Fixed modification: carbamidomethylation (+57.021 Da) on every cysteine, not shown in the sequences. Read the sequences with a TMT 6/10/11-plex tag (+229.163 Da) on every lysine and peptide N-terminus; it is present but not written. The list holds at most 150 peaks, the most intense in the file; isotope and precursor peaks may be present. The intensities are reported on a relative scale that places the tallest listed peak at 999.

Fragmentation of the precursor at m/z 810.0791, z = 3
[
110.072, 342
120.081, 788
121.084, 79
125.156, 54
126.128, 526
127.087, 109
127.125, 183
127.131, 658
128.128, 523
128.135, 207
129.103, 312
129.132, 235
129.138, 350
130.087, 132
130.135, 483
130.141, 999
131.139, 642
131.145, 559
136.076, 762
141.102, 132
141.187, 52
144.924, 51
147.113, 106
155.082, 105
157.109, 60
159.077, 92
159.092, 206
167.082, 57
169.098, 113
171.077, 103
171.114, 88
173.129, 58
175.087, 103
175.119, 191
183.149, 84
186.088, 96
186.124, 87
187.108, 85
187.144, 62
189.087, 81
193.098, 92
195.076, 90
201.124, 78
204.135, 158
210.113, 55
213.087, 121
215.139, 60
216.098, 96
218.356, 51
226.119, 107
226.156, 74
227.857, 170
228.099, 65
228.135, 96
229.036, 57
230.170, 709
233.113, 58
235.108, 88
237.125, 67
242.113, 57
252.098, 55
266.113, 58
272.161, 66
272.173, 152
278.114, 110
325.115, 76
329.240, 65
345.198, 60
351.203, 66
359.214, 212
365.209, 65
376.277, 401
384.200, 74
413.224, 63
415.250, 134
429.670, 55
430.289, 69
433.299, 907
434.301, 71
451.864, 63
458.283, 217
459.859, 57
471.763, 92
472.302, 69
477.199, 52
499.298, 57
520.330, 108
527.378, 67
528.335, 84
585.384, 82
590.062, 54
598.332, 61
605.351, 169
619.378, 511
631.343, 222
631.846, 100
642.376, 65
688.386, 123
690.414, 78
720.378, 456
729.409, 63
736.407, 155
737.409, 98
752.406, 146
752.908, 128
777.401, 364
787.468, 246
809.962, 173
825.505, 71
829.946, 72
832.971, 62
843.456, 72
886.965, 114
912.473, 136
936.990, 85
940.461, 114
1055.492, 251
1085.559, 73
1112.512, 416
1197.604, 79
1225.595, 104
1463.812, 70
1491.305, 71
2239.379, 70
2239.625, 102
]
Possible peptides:
1) EVFDGYDGLTSGNGPAWGK | confident, 99%
Modified residues: only the fixed ones
Molecular formula: C104[13C]8H164N24[15N]2O34
Calculated mass: 2427.2112 Da
Intensity explained: 65%
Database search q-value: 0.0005
Residues the ladder does not order: T10-G14
Fragment assignments: 376.277 y1+, 433.299 y2+, 619.378 y3+, 690.414 y4+, 787.468 y5+, 359.214 b1+, 458.283 b2+, 605.351 b3+, 720.378 b4+, 777.401 b5+, 940.461 b6+, 1055.492 b7+, 1112.512 b8+, 1225.595 b9+, 1085.559 y9-NH3+, 430.289 a2+, 912.473 a6+, 1197.604 a9+, 127.087 GP-CO internal, 141.102 PA-CO internal, 155.082 GP internal, 169.098 PA internal, 171.077 TS-H2O internal, 171.114 GL internal, 187.144 LT-CO internal, 189.087 TS internal, 215.139 LT internal, 226.119 GPA internal, 272.161 GLT internal, 120.081 immonium F, 136.076 immonium Y, 159.092 immonium W, 230.170 tag ion, 126.128 reporter ion, 127.125 reporter ion, 127.131 reporter ion, 128.128 reporter ion, 128.135 reporter ion, 129.132 reporter ion, 129.138 reporter ion, 130.135 reporter ion, 130.141 reporter ion, 131.139 reporter ion, 131.145 reporter ion, 121.084 immonium F iso1, 434.301 y2+ iso1

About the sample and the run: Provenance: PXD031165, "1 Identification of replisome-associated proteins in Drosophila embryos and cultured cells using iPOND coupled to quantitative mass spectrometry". The sample under study is from Drosophila melanogaster. The sample: extract: iPOND streptavidin pull-down of EdU-labelled nascent chromatin; multiplexed conditions: EdU pulse and thymidine chase replicates. Peptides were generated by digestion with trypsin. The method of fragmentation was HCD.